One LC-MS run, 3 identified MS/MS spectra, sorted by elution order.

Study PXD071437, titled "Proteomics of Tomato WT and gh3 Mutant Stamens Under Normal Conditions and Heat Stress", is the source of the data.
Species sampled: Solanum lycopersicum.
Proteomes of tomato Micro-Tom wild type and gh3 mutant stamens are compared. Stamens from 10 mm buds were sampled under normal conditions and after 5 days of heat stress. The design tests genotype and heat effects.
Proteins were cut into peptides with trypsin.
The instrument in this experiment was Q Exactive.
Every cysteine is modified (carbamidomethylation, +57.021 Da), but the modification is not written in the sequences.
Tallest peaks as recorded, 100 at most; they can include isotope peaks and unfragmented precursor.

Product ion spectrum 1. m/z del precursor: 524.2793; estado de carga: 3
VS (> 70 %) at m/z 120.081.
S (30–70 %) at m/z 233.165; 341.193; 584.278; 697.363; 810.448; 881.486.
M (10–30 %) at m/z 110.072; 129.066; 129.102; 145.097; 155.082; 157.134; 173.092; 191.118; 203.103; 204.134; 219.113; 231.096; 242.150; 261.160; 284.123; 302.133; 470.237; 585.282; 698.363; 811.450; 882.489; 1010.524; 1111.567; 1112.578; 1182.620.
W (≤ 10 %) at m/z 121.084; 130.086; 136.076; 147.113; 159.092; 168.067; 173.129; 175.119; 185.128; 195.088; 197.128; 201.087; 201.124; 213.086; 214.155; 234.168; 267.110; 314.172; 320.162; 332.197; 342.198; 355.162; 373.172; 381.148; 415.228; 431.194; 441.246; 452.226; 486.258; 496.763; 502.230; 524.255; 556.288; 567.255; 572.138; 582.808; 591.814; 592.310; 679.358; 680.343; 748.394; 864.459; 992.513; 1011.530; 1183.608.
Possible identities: {"GALFATEALLNEHGK": 0.99}
Cleavages seen: 13 of 14
Fragment ions:
m/z 110.072: imm H
m/z 120.081: imm F
m/z 121.084: imm F isotope
m/z 129.066: b2
m/z 129.102: y1-H2O
m/z 130.086: y1-NH3
m/z 145.097: int. AT-CO
m/z 147.113: y1
m/z 155.082: int. AT-H2O
m/z 157.134: int. AL-CO
m/z 173.092: int. AT
m/z 185.128: int. AL
m/z 191.118: int. FA-CO
m/z 195.088: int. HG
m/z 201.087: int. EA
m/z 203.103: int. TE-CO
m/z 204.134: y2
m/z 213.086: int. TE-H2O
m/z 214.155: a3
m/z 219.113: int. FA
m/z 231.096: int. TE
m/z 233.165: int. LF-CO
m/z 234.168: int. LF-CO isotope
m/z 242.150: b3
m/z 261.160: int. LF
m/z 267.110: int. EH
m/z 284.123: int. ATE-H2O
m/z 302.133: int. ATE
m/z 314.172: int. EAL
m/z 320.162: int. FAT
m/z 332.197: int. ALF
m/z 341.193: y3
m/z 342.198: y3 isotope
m/z 373.172: int. ATEA
m/z 441.246: y8++
m/z 452.226: y4-H2O
m/z 470.237: y4
m/z 496.763: y9-H2O++
m/z 556.288: y10++
m/z 567.255: y5-NH3
m/z 582.808: y11-H2O++
m/z 584.278: y5
m/z 585.282: y5 isotope
m/z 591.814: y11++
m/z 679.358: y6-H2O
m/z 680.343: y6-NH3
m/z 697.363: y6
m/z 698.363: y6 isotope
m/z 748.394: y14-H2O++
m/z 810.448: y7
m/z 811.450: y7 isotope
m/z 864.459: y8-NH3
m/z 881.486: y8
m/z 882.489: y8 isotope
m/z 992.513: y9-H2O
m/z 1010.524: y9
m/z 1011.530: y9 isotope
m/z 1111.567: y10
m/z 1112.578: y10 isotope
m/z 1182.620: y11

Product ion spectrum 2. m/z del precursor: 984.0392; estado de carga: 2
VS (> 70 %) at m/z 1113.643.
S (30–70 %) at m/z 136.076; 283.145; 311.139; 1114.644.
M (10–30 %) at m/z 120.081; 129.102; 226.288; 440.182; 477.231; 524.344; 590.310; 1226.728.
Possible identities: {"YFELSTLPTLVIIGTDGK": 0.90}
Cleavages seen: 6 of 17
Protein: protein-disulfide reductase (A0A3Q7H4P9)
Fragment ions:
m/z 120.081: imm F
m/z 129.102: y1-H2O
m/z 136.076: imm Y
m/z 283.145: a2
m/z 311.139: b2
m/z 440.182: b3
m/z 477.231: y5
m/z 524.344: int. PTLVI
m/z 590.310: y6
m/z 1113.643: y11
m/z 1114.644: y11 isotope
m/z 1226.728: y12

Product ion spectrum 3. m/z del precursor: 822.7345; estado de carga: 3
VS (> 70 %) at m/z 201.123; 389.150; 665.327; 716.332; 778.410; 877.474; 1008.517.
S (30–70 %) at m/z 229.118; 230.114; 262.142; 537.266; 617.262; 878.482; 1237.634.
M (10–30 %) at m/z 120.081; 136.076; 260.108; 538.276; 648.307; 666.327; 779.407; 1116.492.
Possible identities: {"EVVCEVVEGDITQMVIQFQDK": 0.99}
Cleavages seen: 11 of 20
Protein: Uncharacterized protein (A0A3Q7HX94)
Fragment ions:
m/z 120.081: imm F
m/z 201.123: a2
m/z 229.118: b2
m/z 230.114: int. TQ
m/z 260.108: int. VC
m/z 262.142: y2
m/z 389.150: int. VCE
m/z 537.266: y4
m/z 617.262: b5
m/z 648.307: y5-NH3
m/z 665.327: y5
m/z 666.327: y5 isotope
m/z 716.332: b6
m/z 778.410: y6
m/z 779.407: y6 isotope
m/z 877.474: y7
m/z 878.482: y7 isotope
m/z 1008.517: y8
m/z 1116.492: b10
m/z 1237.634: y10